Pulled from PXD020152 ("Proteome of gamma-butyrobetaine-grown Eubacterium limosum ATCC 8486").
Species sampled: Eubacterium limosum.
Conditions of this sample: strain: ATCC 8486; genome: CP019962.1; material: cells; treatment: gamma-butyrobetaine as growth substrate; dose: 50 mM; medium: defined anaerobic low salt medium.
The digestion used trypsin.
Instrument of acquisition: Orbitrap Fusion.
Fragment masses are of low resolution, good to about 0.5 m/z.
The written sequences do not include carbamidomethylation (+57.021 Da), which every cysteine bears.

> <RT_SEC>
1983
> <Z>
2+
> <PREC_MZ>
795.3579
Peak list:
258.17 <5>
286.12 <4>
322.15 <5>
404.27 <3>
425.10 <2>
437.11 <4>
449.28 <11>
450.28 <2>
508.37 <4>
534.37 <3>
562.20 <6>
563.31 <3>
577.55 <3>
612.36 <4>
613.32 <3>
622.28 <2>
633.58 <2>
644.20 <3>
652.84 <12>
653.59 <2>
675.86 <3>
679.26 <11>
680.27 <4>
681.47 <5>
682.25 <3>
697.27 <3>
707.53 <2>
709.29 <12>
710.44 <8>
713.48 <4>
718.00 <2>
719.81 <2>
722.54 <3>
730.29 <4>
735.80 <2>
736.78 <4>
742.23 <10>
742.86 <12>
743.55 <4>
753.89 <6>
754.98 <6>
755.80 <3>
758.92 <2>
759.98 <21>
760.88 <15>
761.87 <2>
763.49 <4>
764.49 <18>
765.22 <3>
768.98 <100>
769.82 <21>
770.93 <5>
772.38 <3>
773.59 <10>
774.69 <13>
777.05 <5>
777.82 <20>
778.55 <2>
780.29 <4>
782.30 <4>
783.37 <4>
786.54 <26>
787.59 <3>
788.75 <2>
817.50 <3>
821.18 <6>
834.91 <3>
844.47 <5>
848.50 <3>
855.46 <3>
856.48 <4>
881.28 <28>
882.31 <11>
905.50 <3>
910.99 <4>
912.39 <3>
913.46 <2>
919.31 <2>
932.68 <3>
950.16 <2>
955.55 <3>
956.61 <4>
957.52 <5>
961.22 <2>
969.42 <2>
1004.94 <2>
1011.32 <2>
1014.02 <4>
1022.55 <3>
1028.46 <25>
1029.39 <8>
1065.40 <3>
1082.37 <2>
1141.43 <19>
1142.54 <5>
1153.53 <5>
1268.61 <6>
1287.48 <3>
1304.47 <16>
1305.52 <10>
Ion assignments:
y2 +M[Oxidation]R: 322.15
y3 +D: 437.11
y5 +NA: 622.28
y6 +G: 679.26
y8 +SD: 881.28
y9 +F: 1028.46
y10 +L: 1141.43
y11 +Y: 1304.47
y11^2: 652.84
b2 +WV: 286.12
b3 +Y: 449.28
b4 +L: 562.20
b5 +F: 709.29
b9: 1082.37
b10 +A: 1153.53
b11 +D: 1268.61
y9-17: 1011.32
y11-17: 1287.48
b9-17: 1065.40
a2: 258.17
parent-18^2: 786.54
b3 13C: 450.28
b4 13C: 563.31
y6 13C: 680.27
y8 13C: 882.31
y9 13C: 1029.39
y10 13C: 1142.54
y11 13C: 1305.52
Suggested sequence: WVYLFSDGNADM[Oxidation]R (99%)
Molecular formula: C71H100N18O22S; Mass error: +2.0 ppm; Intensity explained: 36%; Bonds covered: 9 of 12; Observed mass: 1588.701 Da; Order taken from the database: W1-V2, S6-D7, M12-R13